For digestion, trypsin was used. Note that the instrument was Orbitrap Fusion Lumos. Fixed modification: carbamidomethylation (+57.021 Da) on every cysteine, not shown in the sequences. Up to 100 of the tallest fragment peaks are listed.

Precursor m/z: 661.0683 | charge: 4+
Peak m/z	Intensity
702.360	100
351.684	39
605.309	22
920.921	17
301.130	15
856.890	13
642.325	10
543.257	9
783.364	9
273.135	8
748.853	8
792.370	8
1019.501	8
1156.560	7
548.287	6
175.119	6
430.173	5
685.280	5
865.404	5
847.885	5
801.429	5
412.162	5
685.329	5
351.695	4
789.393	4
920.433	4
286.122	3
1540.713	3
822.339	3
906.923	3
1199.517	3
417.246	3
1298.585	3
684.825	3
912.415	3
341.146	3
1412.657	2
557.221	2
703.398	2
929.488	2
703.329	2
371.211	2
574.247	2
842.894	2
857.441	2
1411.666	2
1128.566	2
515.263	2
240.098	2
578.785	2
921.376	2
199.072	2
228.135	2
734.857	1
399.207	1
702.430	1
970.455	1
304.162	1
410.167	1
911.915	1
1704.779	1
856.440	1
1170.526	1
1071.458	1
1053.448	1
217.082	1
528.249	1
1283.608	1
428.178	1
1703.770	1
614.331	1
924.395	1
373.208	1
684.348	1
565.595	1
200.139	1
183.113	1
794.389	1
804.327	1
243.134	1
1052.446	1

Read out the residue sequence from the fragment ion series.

The precursor m/z of 661.0683 at charge 4+ translates to a neutral mass of 2640.244 Da.

Take water plus a proton (19.018) as the start and read the y series from the C-terminus:
y1 175.119: +156.101 = R
y2 304.162: +129.043 = E
y3 417.246: +113.084 = L/I
y4 548.287: +131.041 = M
y5 605.309: +57.022 = G
y6 702.360: +97.051 = P
y7 801.429: +99.069 = V
y8 929.488: +128.059 = Q
From the last y ion up to MH+: 1711.76 = a gap of unknown composition

The b series is read from the N-terminus and starts from a proton (1.007):
b2 301.130: +300.123 = a gap that fits H + Y, or N + W (order open)
b3 430.173: +129.043 = E
b4 543.257: +113.084 = L/I
b5 642.325: +99.068 = V
b6 789.393: +147.068 = F
b7 920.433: +131.040 = M
b8 1019.501: +99.068 = V
b9 1156.560: +137.059 = H

b 1156.560 plus y 929.488 differs from the neutral mass plus two protons by 556.21 = a gap of unknown composition

Combined: [300.123 Da]ELVFMVH[556.21 Da]QVPGMLER. These steps give only the mass of each gap. I and L are not distinguished.

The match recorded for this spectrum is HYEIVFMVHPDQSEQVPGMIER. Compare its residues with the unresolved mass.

Gap 300.123 -> HY (300.122)
Gap 556.21 -> PDQSE (556.213)
The whole peptide comes to 2640.246 Da, against 2640.244 measured.

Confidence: 99%
Fragment matches:
175.119	y1
199.072	SE-H2O internal
200.139	QV-CO internal
217.082	SE internal
228.135	QV internal
243.134	EI internal
273.135	a2
286.122	PGM internal
301.130	b2
304.162	y2
341.146	PDQ internal
351.684	y6²⁺
399.207	PGMI internal
412.162	b3-H2O
417.246	y3
428.178	PDQS internal
430.173	b3
515.263	a4
528.249	PGMIE internal
543.257	b4
548.287	y4
557.221	PDQSE internal
578.785	b9²⁺
605.309	y5
614.331	a5
642.325	b5
684.348	y6-H2O
684.825	b11²⁺
685.280	PDQSEQ internal
685.329	y6-NH3
702.360	y6
748.853	b12²⁺
783.364	b13-H2O²⁺
789.393	b6
792.370	b13²⁺
801.429	y7
847.885	b14-H2O²⁺
856.890	b14²⁺
911.915	b15-H2O²⁺
912.415	b15-NH3²⁺
920.433	b7
920.921	b15²⁺
929.488	y8
970.455	b16²⁺
1019.501	b8
1128.566	a9
1156.560	b9